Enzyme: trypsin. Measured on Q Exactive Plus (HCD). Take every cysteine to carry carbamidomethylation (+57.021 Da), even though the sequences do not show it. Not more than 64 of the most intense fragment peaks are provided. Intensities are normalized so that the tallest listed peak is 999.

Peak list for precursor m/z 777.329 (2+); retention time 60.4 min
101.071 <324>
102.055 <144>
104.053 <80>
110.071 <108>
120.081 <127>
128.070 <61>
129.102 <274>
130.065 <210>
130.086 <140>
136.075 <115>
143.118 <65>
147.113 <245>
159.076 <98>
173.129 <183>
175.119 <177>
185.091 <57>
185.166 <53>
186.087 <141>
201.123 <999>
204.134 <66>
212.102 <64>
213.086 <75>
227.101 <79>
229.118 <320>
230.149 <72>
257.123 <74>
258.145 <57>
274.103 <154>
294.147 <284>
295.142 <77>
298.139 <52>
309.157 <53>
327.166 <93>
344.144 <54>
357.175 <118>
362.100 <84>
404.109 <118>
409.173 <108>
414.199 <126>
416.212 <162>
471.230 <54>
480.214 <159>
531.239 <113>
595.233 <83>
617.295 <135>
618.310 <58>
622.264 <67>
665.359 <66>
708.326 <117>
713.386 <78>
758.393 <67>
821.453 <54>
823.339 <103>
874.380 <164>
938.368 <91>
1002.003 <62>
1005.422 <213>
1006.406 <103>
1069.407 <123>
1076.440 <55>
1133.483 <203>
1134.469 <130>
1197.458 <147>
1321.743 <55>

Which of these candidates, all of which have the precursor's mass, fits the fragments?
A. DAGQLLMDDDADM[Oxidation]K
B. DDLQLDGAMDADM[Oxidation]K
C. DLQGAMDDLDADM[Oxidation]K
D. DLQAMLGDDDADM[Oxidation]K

The answer is C, DLQGAMDDLDADM[Oxidation]K. b and y ions matched to peaks: 6 for A, 6 for B, 13 for C and 8 for D.

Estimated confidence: confident
Interpreted peaks: 147.113 -> y1, 294.147 -> y2, 409.173 -> y3, 480.214 -> y4, 595.233 -> y5, 708.326 -> y6, 823.339 -> y7, 938.368 -> y8, 1069.407 -> y9, 1197.458 -> y11, 229.118 -> b2, 357.175 -> b3, 414.199 -> b4, 129.102 -> y1-H2O, 130.086 -> y1-NH3, 230.149 -> y2-CH4SO, 416.212 -> y4-CH4SO, 531.239 -> y5-CH4SO, 874.380 -> y8-CH4SO, 201.123 -> a2, 257.123 -> int QGA, 344.144 -> int DDL, 362.100 -> int MDD, 101.071 -> Imm-Q, 104.053 -> Imm-M